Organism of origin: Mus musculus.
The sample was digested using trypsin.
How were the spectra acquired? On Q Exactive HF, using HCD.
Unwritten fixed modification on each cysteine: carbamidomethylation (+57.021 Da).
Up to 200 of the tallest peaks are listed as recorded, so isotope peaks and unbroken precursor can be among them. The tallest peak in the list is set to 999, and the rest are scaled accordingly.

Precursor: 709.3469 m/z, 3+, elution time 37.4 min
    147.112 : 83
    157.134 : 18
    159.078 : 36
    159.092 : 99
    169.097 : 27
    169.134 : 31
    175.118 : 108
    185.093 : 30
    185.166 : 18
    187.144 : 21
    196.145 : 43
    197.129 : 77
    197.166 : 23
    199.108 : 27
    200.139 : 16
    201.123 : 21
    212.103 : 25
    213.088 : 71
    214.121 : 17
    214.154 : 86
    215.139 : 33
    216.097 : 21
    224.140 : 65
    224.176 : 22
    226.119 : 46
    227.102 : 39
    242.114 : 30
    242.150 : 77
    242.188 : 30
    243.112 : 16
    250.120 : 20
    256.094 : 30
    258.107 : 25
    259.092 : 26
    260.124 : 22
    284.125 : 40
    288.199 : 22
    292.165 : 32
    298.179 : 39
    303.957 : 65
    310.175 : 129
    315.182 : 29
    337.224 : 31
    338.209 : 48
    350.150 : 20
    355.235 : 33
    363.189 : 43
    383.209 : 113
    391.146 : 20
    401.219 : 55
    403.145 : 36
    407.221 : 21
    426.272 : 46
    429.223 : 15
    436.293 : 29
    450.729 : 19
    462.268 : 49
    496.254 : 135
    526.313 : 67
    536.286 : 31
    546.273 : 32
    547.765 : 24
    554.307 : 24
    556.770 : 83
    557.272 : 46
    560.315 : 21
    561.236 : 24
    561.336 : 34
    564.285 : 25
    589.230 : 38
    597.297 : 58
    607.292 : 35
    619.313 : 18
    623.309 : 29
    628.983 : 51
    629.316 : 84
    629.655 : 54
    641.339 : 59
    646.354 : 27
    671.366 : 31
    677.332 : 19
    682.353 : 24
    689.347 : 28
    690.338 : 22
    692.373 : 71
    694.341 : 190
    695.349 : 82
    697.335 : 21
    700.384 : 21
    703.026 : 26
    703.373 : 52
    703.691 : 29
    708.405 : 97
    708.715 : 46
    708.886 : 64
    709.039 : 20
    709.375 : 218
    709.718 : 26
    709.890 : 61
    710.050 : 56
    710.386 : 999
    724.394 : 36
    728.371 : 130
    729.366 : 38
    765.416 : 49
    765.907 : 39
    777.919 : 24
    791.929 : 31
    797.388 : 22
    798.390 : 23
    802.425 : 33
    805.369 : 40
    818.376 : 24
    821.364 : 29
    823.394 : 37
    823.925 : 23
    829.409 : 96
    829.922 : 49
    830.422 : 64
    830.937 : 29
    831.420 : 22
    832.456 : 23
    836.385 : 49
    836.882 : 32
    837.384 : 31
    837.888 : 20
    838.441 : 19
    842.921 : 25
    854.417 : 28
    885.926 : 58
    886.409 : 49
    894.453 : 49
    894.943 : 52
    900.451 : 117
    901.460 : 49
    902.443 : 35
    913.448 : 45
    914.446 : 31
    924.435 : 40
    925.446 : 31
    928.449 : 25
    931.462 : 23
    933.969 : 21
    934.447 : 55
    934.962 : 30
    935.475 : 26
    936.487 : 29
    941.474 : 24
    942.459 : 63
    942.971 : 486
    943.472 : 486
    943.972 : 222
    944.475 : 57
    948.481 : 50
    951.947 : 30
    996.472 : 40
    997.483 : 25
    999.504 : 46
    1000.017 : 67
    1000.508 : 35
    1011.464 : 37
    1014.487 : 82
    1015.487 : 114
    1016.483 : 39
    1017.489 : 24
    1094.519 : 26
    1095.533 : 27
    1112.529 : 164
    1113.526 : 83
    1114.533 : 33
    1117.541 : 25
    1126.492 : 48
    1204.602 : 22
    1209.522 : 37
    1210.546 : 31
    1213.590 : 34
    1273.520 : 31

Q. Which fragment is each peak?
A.
y1	175.118
y2	288.199
y4	526.313
y5	641.339
y6	728.371
y7	829.409
y8	900.451
y8++	450.729
y9	1015.487
y10	1112.529
y10++	556.770
y11	1213.590
y11++	607.292
y18+++	690.338
b4	403.145
b5	589.230
b8	913.448
b9	1014.487
b3-H2O	256.094
b9-H2O	996.472
b10-NH3	1094.519
b10-NH3++	547.765
b11-NH3	1209.522
internal-ATS-H2O	242.114
internal-ATS	260.124
internal-PDA	284.125
internal-KPVT	426.272
immonium W	159.092
y10++ isotope	557.272
y8 isotope	901.460
b8 isotope	914.446
b9-H2O isotope	997.483
y9 isotope	1016.483
y9 2nd isotope	1017.489
y10 isotope	1113.526
y10 2nd isotope	1114.533

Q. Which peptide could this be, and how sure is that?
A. GSEEWKPVTPDATSDTHLR
Est. probability: 0.90
Probably mixed in: QLIVGVNKM[Oxidation]DSTEPAYSEK/3 at m/z 709.02, with y1 147.112, b2 242.150, b3 355.235, y3 363.189, y6 694.341, y8 924.435, y9 1011.464, y10 1126.492, y11 1273.520